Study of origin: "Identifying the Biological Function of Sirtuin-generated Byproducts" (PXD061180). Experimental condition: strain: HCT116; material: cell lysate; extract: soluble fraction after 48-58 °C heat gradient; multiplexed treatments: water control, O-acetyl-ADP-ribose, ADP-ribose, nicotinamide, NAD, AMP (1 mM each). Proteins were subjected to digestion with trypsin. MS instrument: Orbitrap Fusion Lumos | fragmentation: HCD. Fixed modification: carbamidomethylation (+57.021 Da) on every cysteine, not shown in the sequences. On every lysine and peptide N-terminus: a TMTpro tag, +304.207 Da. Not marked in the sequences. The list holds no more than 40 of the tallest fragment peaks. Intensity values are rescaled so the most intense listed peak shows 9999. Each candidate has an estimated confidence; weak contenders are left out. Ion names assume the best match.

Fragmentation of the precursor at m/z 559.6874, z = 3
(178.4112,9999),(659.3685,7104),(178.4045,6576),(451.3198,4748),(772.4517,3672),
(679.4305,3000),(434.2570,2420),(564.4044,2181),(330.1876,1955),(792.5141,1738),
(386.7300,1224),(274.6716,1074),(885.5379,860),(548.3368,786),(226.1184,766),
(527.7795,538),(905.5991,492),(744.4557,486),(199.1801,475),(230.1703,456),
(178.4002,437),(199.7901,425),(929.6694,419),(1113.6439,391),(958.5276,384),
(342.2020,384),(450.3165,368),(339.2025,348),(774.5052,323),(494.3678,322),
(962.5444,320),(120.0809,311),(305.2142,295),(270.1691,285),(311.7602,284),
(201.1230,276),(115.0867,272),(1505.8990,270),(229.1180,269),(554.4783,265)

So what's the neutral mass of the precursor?
(m/z − 1.00728) × 3 = 1676.040 Da.

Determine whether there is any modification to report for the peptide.
None to report.

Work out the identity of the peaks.
451.32 (y1+ +K) | 564.40 (y2+ +I) | 679.43 (y3+ +D) | 792.51 (y4+ +L) | 905.60 (y5+ +L) | 434.26 (b1+ +E) | 659.37 (b3+ +PQ) | 772.45 (b4+ +L) | 885.54 (b5+ +L) | 1113.64 (b7+ +LD) | 774.51 (y4-H2O+) | 744.46 (a4+) | 201.12 (int(LD-CO)) | 226.12 (int(PQ)) | 229.12 (int(LD)) | 339.20 (int(PQL)) | 342.20 (int(LLD)) | 305.21 (intact tag)

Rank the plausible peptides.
{"EPQLLLDIK": "confident, 99%"}

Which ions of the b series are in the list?
b1, b3, b4, b5 and b7.